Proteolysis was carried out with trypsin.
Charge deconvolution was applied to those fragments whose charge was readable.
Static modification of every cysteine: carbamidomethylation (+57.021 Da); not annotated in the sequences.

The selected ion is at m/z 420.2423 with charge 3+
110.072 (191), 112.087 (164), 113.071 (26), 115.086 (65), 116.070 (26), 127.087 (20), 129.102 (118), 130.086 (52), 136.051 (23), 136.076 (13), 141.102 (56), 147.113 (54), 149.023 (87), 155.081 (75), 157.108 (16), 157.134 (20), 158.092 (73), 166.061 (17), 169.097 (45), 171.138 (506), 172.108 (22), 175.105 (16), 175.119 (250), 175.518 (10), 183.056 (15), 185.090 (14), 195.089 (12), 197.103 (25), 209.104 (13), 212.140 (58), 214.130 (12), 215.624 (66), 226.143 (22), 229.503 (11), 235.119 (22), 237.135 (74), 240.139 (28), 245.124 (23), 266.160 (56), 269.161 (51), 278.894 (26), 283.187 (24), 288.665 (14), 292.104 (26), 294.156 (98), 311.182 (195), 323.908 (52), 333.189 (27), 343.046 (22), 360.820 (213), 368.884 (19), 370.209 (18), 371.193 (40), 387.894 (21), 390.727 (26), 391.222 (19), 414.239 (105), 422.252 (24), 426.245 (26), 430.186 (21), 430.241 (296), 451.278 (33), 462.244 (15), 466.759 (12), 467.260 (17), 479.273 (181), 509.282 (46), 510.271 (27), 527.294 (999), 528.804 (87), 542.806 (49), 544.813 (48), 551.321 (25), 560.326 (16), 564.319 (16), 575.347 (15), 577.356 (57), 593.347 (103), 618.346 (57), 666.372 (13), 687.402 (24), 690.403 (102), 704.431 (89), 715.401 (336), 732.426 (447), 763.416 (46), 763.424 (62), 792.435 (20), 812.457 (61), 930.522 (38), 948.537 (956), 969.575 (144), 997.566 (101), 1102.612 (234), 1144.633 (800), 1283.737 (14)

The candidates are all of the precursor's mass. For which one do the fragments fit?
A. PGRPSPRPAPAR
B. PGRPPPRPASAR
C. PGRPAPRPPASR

Answer: C
For the b and y ions, the match counts are 8 for A, 7 for B and 16 for C.

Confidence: confident, 99%
Peak annotations:
175.12	y1
333.19	y3
430.24	y4
215.62	y4++
527.29	y5
390.73	y7++
426.25	y8++
948.54	y9
368.88	y10+++
387.89	y11+++
155.08	b2
311.18	b3
479.27	b5
240.14	b5++
288.67	b6++
732.43	b7
997.57	b10
542.81	b11++
157.11	y1-H2O
158.09	y1-NH3
245.12	y2-NH3
509.28	y5-H2O
510.27	y5-NH3
666.37	y6-NH3
763.42	y7-NH3
930.52	y9-H2O
1144.63	y11-NH3
294.16	b3-NH3
462.24	b5-NH3
715.40	b7-NH3
812.46	b8-NH3
127.09	a2
283.19	a3
451.28	a5
704.43	a7
969.58	a10
414.24	precursor-H2O+++
141.10	int(PA-CO)
169.10	int(PA)
214.13	int(GR)
422.25	int(RPAP)
112.09	imm(R-NH3)